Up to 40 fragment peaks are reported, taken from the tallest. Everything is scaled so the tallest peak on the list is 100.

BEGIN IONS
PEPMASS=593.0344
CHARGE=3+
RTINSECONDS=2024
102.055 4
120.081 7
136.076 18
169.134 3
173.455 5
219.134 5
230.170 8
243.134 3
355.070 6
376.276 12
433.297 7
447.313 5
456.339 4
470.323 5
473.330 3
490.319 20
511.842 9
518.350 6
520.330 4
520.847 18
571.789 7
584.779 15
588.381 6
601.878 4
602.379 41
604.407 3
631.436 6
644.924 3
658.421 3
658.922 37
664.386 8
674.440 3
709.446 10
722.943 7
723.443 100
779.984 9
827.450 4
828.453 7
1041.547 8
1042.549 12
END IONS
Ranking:
- (tmt)-GK(tmt)VPVTYLELLS [confident]
Mods: a TMT 6/10/11-plex tag on the N-terminus and a TMT 6/10/11-plex tag on K2
Error: +0.6 ppm
Share of listed intensity explained: 58%
Backbone bonds with an ion: 6 of 11
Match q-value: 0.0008
From protein: Endophilin-B2 (SH3GLB2, Q9NR46)
Position in protein: 384-395
Residues the ladder does not order: G1-V5, L11-S12
Matched peaks:
b9(2+) 723.44
b7(2+) 602.38
b8(2+) 658.92
imm. Y 136.08
b6(2+) 520.85
b10(2+) 779.98
b6-H2O(2+) 511.84
cleaved tag 230.17
b5(2+) 470.32
y2 219.13
imm. E 102.06
internal LE 243.13

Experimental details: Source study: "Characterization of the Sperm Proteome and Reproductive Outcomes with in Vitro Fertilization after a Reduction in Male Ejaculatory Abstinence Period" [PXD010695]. Species sampled: Homo sapiens. The digestion used trypsin. Instrument and fragmentation method: Orbitrap Fusion, HCD.